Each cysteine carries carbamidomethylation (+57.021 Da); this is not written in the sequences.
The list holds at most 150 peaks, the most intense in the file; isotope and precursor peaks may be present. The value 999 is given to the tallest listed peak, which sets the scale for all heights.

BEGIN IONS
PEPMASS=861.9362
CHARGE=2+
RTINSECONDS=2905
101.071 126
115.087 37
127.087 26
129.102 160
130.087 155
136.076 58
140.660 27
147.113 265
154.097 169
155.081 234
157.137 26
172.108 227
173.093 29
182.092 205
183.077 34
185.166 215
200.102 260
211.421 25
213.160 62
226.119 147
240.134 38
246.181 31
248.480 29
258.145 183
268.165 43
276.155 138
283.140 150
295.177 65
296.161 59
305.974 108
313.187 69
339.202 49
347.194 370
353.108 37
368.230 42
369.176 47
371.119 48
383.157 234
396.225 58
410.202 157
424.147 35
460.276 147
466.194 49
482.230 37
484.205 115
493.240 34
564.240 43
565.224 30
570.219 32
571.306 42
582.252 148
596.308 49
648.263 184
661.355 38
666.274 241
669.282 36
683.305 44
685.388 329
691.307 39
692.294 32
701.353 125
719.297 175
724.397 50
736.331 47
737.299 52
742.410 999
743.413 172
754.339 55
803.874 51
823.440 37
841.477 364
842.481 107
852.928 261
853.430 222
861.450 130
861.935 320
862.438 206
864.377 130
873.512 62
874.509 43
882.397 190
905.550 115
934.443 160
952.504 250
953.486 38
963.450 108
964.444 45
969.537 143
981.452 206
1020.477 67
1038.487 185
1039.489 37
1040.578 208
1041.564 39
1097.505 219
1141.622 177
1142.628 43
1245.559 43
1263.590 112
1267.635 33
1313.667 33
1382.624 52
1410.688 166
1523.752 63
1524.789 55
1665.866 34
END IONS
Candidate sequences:
  QAID(-18.01)GDTAQVGPQIAEK, 0.80
  QAIDGD(-18.01)TAQVGPQIAEK, 0.10
Organism: Clostridioides difficile | Precursor neutral mass: 1721.858 Da
Ions assigned (best match):
101.071  a1
127.087  GP-28 internal
129.102  y1-18
130.087  y1-17
147.113  y1
155.081  GP internal
172.108  a2
173.093  TA internal
182.092  b2-18
183.077  b2-17
200.102  b2
226.119  PQ internal
258.145  y2-18
276.155  y2
283.140  GPQ internal
295.177  b3-18
296.161  b3-17
313.187  b3
339.202  PQI internal
347.194  y3
371.119  D(-18.01)GDT internal
383.157  ID(-18.01)GD internal
396.225  GPQI internal
410.202  b4
460.276  y4
564.240  b6-18
565.224  b6-17
582.252  b6
666.274  b7-17
683.305  b7
685.388  y6
724.397  y7-18
736.331  b8-18
742.410  y7
743.413  y7 M+1
754.339  b8
841.477  y8
842.481  y8 M+1
852.928  precursor-18(2+)
853.430  precursor-18(2+) M+1
861.935  precursor(2+)
862.438  precursor(2+) M+1
864.377  b9-18
882.397  b9
952.504  y9-17
963.450  b10-18
969.537  y9
1020.477  b11-18
1038.487  b11
1039.489  b11 M+1
1040.578  y10
1141.622  y11
1142.628  y11 M+1
1263.590  b13
1313.667  y13
1410.688  y14

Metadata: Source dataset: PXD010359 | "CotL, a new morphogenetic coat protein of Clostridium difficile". The biological source of the sample is Clostridioides difficile 630. The sample: strain: 630; material: spores; extract: total spore proteins, urea 8 M. Cleavage enzyme: trypsin. Fragmentation: HCD; instrument: Q Exactive HF.